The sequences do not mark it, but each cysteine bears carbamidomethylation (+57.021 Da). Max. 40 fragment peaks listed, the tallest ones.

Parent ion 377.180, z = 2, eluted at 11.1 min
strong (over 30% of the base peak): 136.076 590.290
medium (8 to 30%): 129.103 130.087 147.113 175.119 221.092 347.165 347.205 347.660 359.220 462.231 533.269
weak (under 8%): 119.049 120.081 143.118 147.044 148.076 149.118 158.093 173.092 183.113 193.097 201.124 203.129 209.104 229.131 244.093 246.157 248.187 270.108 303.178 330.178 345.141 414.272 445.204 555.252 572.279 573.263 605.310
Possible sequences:
#1 YGADTAR, probability 99%
Calculated mass: 752.3453 Da; Cleavages seen: 6 of 6; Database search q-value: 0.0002; Neutral mass: 752.345 Da; Order not fixed by the main ion series: none
Assignments: 136.076 [imm. Y], 158.093 [y(1)-NH3], 173.092 [int(TA)], 175.119 [y(1)], 193.097 [a(2)], 221.092 [b(2)], 229.131 [y(2)-NH3], 244.093 [int(GAD)], 246.157 [y(2)], 330.178 [y(3)-NH3], 345.141 [int(GADT)], 347.205 [y(3)], 445.204 [y(4)-NH3], 462.231 [y(4)], 533.269 [y(5)], 572.279 [y(6)-H2O], 573.263 [y(6)-NH3], 590.290 [y(6)]

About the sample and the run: Species sampled: Moorella thermoacetica ATCC 39073. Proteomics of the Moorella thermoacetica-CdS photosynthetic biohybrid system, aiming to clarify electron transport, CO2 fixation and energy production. Experimental condition: strain: ATCC 39073. Proteolysis was carried out with trypsin. The measurements used Orbitrap Fusion Lumos as the mass spectrometer and HCD for fragmentation.